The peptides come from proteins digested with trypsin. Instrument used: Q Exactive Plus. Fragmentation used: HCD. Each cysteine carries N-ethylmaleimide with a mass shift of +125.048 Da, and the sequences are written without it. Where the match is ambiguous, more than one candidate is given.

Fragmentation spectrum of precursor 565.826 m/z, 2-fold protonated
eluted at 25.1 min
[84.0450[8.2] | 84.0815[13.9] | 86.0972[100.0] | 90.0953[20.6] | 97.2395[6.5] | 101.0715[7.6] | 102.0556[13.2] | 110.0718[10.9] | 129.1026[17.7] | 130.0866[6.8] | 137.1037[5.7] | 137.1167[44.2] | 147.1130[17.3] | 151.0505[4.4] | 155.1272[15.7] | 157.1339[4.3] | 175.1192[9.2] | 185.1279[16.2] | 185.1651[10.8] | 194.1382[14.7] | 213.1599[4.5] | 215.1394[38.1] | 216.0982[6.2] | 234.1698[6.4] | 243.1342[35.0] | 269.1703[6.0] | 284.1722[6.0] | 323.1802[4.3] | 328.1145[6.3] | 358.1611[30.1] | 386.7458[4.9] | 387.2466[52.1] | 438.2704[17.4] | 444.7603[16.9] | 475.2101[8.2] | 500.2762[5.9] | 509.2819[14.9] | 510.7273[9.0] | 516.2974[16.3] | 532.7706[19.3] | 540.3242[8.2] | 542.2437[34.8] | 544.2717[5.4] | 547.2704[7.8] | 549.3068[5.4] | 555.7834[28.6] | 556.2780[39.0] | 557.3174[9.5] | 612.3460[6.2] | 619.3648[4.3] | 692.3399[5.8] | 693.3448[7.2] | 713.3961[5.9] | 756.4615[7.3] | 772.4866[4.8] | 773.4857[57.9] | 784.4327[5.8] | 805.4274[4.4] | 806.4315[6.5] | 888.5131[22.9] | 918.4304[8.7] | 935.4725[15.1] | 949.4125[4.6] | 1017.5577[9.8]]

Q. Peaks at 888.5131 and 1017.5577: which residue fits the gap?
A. gap=129.0446; residue=glutamate (E); residue mass=129.0426

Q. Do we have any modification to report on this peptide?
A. Yes. The peptide carries the following: a heavy SILAC label on K5 and a heavy SILAC label on K10.

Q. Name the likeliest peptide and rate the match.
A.
* IEDPK(+8)TGLNK(+8) [confident]

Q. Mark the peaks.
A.
- immonium E-H2O, 84.05
- immonium L/I, 86.10
- immonium E, 102.06
- y1-H2O, 137.12
- y1, 155.13
- a2, 215.14
- internal PK(+8), 234.17
- b2, 243.13
- y2, 269.17
- b3, 358.16
- y7²⁺, 387.25
- y8²⁺, 444.76
- y9-H2O²⁺, 500.28
- y9²⁺, 509.28
- y5, 540.32
- internal PK(+8)TGLN, 619.36
- y7-NH3, 756.46
- y7, 773.49
- y8, 888.51
- y9, 1017.56

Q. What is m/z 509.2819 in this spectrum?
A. The peak at m/z 509.2819 comes from y9²⁺, that is, the last 9 residues (EDPKTGLNK), charge 2+.